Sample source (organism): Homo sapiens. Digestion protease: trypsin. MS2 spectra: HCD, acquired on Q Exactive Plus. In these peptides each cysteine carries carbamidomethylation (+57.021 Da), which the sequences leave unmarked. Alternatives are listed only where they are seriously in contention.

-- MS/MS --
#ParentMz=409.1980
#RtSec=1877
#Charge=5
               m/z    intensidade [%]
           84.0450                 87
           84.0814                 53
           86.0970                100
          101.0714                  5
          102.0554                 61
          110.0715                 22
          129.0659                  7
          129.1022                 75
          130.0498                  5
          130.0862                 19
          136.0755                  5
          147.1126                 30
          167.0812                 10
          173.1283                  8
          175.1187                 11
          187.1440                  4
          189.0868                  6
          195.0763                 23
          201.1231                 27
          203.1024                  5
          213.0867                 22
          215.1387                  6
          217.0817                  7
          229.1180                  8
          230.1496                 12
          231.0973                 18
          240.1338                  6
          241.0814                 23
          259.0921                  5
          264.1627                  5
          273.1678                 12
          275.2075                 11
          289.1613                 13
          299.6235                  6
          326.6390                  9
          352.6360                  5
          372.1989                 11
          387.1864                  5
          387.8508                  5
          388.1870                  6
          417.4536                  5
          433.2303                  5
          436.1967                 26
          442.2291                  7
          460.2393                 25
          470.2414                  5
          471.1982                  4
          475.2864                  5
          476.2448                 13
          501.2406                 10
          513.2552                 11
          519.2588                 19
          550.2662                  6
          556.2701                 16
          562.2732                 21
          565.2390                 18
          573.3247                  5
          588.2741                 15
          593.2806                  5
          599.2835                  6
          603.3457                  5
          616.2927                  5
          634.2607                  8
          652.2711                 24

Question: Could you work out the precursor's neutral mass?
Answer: Subtract 1.00728 from the m/z and multiply the result by 5: 2040.954 Da.

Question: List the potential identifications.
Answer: VEEEEERCQHLQAEKK
P(correct): 99%

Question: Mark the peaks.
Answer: immonium L/I = 86.0970 | immonium E-H2O = 84.0450 | y1-H2O = 129.1022 | immonium E = 102.0554 | immonium K-NH3 = 84.0814 | y1 = 147.1126 | a2 = 201.1231 | immonium H = 110.0715 | y13³⁺ = 562.2732 | y12³⁺ = 519.2588 | y1-NH3 = 130.0862 | y11³⁺ = 476.2448 | y2 = 275.2075 | b2 = 229.1180 | int LQAE = 442.2291 | y4 = 475.2864 | immonium Q = 101.0714 | y5 = 603.3457 | y10³⁺ = 433.2303
Further peaks fit a co-eluting peptide: TKTEISEM(ox)NR [z=3] - y1 = 175.1187 | b2 = 230.1496 | y2 = 289.1613 | y3 = 436.1967 | b4 = 460.2393 | y4 = 565.2390 | b5 = 573.3247 | y5 = 652.2711